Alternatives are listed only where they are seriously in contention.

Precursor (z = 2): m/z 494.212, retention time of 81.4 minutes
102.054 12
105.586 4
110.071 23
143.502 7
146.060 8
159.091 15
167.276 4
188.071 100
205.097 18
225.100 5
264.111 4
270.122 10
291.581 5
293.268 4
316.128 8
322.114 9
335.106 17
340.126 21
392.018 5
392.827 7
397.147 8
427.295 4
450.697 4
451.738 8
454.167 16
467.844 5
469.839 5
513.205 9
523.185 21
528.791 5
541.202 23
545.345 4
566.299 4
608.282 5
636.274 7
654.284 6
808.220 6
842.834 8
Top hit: DSHGGSLEW
Confidence: firm
Lower-ranked matches: n/a
Modifications: none | Chemical formula: C42H58N12O16 | Theoretical neutral mass: 986.4094 Da | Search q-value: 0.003 | From protein: GTP-binding protein 1 (GTPBP1, O00178)
Fragment matches: 541.202 (b_6) | 110.071 (immonium H) | 340.126 (b_3) | 523.185 (b_6-H2O) | 205.097 (y_1) | 454.167 (b_5) | 159.091 (immonium W) | 102.054 (immonium E) | 322.114 (b_3-H2O) | 513.205 (a_6) | 316.128 (y_2-H2O) | 397.147 (b_4) | 636.274 (b_7-H2O) | 654.284 (b_7) | 225.100 (SH internal)

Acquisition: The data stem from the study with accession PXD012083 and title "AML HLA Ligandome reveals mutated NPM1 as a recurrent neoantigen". The sample was obtained from Homo sapiens. Experimental condition: material: peripheral blood mononuclear cells; clinical group: acute myeloid leukemia; extract: HLA-bound peptides (immunoprecipitation). The workflow contained no protease digestion step. How were the ions fragmented? By HCD.